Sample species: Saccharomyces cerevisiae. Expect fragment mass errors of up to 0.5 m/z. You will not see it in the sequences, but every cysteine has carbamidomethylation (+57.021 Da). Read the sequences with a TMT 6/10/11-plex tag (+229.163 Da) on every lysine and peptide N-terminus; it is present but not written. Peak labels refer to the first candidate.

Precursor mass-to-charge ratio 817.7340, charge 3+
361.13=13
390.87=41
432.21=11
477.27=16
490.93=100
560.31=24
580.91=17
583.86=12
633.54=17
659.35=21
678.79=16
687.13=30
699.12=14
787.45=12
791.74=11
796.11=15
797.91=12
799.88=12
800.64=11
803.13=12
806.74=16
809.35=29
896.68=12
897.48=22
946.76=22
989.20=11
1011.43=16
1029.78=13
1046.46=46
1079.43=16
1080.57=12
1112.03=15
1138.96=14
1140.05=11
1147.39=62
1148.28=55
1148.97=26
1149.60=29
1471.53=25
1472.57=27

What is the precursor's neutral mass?
2450.180 Da, calculated as (m/z − 1.00728) × 3.

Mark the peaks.
y2 +TK	477.27
y4^2 +FR	390.87
y6^2 +AE	490.93
y9^2 +NYD	687.13
y12^2 +CME	896.68
y13^2 +V	946.76
y15^2 +AQ	1046.46
b1 +M	361.13
b2 +A	432.21
b3 +Q	560.31
b4 +V	659.35
b7 +CME	1079.43
b9^2 +NY	678.79
b10 +D	1471.53
b7 13C	1080.57
b10 13C	1472.57

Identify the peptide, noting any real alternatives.
MAQVCMENYDAEFRTK
Confidence: 99%
Could also be: none